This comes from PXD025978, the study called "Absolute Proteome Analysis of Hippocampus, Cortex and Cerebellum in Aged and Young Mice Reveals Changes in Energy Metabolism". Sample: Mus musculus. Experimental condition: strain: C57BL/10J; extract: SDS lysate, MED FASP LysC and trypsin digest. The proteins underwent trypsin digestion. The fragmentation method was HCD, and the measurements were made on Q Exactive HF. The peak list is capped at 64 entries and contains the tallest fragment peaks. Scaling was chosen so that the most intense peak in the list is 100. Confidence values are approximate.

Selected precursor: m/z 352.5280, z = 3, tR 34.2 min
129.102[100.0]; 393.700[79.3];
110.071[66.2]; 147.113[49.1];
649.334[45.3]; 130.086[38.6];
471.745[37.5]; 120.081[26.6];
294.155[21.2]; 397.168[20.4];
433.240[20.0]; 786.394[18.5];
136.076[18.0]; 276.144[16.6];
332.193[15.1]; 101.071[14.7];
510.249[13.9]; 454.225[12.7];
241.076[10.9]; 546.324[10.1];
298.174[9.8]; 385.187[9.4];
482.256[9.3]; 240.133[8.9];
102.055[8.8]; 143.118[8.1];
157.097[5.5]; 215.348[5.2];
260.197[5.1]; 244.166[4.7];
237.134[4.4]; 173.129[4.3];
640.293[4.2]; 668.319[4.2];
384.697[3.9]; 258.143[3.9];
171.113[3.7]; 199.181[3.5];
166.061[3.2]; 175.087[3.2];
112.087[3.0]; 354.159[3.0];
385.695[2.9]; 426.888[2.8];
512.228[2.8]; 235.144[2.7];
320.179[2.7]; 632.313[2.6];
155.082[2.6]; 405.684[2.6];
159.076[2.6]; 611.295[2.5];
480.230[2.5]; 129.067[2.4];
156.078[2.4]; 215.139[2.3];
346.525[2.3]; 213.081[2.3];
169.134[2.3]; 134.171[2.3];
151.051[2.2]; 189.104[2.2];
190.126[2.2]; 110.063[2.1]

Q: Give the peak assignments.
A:
ion	m/z
imm(Q)	101.071
imm(H)	110.071
y1-H2O	129.102
y1-NH3	130.086
a2	143.118
y1	147.113
int GV	157.097
int TG	159.076
b2	171.113
int HC-CO	213.081
int IT	215.139
int VH	237.134
int HC	241.076
y2-NH3	258.143
int GVH	294.155
y3	332.193
parent-H2O 3+	346.525
int HCI	354.159
y7-H2O 2+	384.697
y7-NH3 2+	385.187
y7 2+	393.700
int GVHC	397.168
y4	433.240
y9 2+	471.745
a5	482.256
b5	510.249
y5	546.324
y6-NH3	632.313
y6	649.334
y7	786.394

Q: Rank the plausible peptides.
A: LGVHCITGQK
Match confidence: confident, 99%
Other contenders: none in contention

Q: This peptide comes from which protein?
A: Serine/threonine-protein kinase BRSK1 (Brsk1, Q5RJI5), residues 50 to 59.

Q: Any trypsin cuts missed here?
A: There are none.

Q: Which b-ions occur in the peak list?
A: b2 and b5.

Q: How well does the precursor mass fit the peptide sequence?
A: Expected m/z 352.5271; deviation +2.7 ppm.